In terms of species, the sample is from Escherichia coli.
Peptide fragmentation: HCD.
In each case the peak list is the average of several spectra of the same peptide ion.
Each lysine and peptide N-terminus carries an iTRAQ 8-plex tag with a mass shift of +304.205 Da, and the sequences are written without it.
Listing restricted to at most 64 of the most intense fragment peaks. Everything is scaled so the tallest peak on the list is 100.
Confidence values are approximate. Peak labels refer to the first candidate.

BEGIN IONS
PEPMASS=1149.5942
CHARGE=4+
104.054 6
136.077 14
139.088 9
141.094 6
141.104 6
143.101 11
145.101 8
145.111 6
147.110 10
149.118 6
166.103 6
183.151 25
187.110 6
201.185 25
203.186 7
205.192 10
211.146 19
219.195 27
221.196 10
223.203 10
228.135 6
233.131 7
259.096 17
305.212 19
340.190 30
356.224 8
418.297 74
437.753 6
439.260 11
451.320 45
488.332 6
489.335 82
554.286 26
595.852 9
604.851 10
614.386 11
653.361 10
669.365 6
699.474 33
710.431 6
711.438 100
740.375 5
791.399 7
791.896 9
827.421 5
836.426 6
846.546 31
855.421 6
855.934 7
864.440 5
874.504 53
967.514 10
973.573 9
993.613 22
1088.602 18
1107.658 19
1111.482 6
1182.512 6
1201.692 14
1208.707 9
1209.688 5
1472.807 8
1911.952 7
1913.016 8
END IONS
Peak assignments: y1 451.320, y2 614.386, y3 711.438, y3(2+) 356.224, y4 874.504, y4(2+) 437.753, y5 973.573, y6 1088.602, y7 1201.692, y10 1472.807, b1 418.297, b2 489.335, b4 699.474, b5 846.546, b6 993.613, b7 1107.658, b8 1208.707, internal-PI-CO 183.151, internal-VS 187.110, internal-PI 211.146, internal-NL 228.135, internal-PIE 340.190, internal-PIEV 439.260, internal-PIEVD 554.286, internal-PIEVDV 653.361, immonium M 104.054, immonium Y 136.077, tag ion 305.212
What it could be:
#1 IAPIFFNTM[+15.9949]EDAGALPIEVDVSNLNMGDVIDVYPYK: likely
#2 IAPIFFNTMEDAGALPIEVDVSNLNM[+15.9949]GDVIDVYPYK: unlikely
Too few site-determining ions to place the modification firmly.
Organism: Escherichia coli